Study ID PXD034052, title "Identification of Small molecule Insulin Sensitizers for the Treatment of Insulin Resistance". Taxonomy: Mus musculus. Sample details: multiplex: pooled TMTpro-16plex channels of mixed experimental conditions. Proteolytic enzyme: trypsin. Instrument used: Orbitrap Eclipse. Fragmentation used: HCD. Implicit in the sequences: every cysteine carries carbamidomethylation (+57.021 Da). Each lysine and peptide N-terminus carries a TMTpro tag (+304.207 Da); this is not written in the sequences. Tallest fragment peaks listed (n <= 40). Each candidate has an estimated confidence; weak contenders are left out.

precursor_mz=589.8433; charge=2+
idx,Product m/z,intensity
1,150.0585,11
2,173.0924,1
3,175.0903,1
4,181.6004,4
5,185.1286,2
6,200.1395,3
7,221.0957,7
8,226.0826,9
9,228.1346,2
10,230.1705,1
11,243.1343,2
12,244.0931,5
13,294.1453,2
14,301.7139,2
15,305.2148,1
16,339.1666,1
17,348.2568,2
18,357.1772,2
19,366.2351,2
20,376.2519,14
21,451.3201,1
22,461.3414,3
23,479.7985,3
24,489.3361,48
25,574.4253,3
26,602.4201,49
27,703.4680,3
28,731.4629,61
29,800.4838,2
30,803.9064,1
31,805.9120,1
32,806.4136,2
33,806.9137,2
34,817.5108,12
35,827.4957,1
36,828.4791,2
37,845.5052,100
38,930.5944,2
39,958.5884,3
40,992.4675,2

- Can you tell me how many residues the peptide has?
  Length: 8 residues.

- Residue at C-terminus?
  M (methionine).

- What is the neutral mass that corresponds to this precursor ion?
  1177.672 Da = 2 × (m/z − 1.00728).

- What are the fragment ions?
  150.0585 (y1+), 221.0957 (y2+), 376.2519 (b1+), 489.3361 (b2+), 602.4201 (b3+), 731.4629 (b4+), 845.5052 (b5+), 958.5884 (b6+), 827.4957 (b5-H2O+), 828.4791 (b5-NH3+), 348.2568 (a1+), 461.3414 (a2+), 574.4253 (a3+), 703.4680 (a4+), 817.5108 (a5+), 930.5944 (a6+), 185.1286 (int(IA)), 200.1395 (int(NI-CO)), 226.0826 (int(EN-H2O)), 228.1346 (int(NI)), 243.1343 (int(LE)), 244.0931 (int(EN)), 339.1666 (int(LEN-H2O)), 357.1772 (int(LEN)), 305.2148 (whole tag)

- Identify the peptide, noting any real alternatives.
  ALLENIAM, probability 99%

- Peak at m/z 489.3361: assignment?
  It is b2+ at m/z 489.3361: the first 2 residues (AL), charge 1+.

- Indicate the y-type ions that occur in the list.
  y1 and y2.